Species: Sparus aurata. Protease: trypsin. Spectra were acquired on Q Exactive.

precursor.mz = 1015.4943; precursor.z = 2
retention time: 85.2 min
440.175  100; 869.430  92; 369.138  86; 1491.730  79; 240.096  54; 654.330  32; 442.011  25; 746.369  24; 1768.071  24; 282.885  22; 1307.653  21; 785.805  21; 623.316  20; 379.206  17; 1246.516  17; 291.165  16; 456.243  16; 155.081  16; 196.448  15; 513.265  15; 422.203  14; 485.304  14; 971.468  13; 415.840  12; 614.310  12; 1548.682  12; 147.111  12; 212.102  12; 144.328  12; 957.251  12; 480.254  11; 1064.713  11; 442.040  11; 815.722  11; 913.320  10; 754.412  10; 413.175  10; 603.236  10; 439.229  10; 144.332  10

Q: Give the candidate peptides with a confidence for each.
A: [-17.0265]-QQEAVPSPNNLPASTGPPDK
Posterior probability: 0.99
Alternative assignments: none found

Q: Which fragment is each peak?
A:
  147.111 y(1)
  155.081 GP internal
  212.102 a(2)
  240.096 b(2)
  369.138 b(3)
  413.175 SPNN internal
  439.229 PNNL internal
  440.175 b(4)
  456.243 y(4)
  513.265 y(5)
  614.310 y(6)
  654.330 y(13)^2
  746.369 y(15)^2
  869.430 y(9)
  1307.653 y(13)
  1491.730 y(15)

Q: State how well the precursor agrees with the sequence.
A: Calculated m/z: 1015.4949; error: -0.6 ppm.

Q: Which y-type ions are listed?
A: y1, y4, y5, y6, y9, y13 and y15.

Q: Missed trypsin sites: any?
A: Count: 0.